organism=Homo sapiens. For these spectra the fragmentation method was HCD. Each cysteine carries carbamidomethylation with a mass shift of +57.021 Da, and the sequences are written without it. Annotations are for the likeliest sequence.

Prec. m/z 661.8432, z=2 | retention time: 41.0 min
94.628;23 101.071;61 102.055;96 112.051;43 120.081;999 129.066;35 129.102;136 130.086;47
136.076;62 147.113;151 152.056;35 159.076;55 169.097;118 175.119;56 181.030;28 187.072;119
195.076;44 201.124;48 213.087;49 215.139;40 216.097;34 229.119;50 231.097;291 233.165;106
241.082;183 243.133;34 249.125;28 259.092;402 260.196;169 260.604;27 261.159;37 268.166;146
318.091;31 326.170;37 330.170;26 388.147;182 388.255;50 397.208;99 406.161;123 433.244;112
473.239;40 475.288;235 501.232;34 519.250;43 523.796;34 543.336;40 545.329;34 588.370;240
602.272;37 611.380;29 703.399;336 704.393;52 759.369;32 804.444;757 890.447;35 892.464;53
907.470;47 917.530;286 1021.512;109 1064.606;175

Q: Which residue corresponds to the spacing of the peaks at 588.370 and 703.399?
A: Peak-to-peak difference 115.029; matches aspartate (D), residue mass 115.027.

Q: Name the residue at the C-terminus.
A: K, that is, lysine.

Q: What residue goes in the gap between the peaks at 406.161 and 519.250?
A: The gap amounts to 113.089; the matching residue is leucine or isoleucine (L/I) at residue mass 113.084.

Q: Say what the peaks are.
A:
m/z 147.113: y1+ +K
m/z 260.196: y2+ +L
m/z 388.255: y3+ +Q
m/z 475.288: y4+ +S
m/z 588.370: y5+ +L
m/z 703.399: y6+ +D
m/z 804.444: y7+ +T
m/z 917.530: y8+ +L
m/z 1064.606: y9+ +F
m/z 259.092: b2+ +EE
m/z 406.161: b3+ +F
m/z 519.250: b4+ +L
m/z 129.102: y1-H2O+
m/z 130.086: y1-NH3+
m/z 523.796: y9-H2O++
m/z 241.082: b2-H2O+
m/z 388.147: b3-H2O+
m/z 501.232: b4-H2O+
m/z 102.055: a1+
m/z 231.097: a2+
m/z 201.124: int. LS
m/z 215.139: int. LT
m/z 216.097: int. SQ
m/z 229.119: int. DL
m/z 233.165: int. FL-CO
m/z 261.159: int. FL
m/z 101.071: Q immonium
m/z 120.081: F immonium

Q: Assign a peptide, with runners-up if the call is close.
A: EEFLTDLSQLK (99%)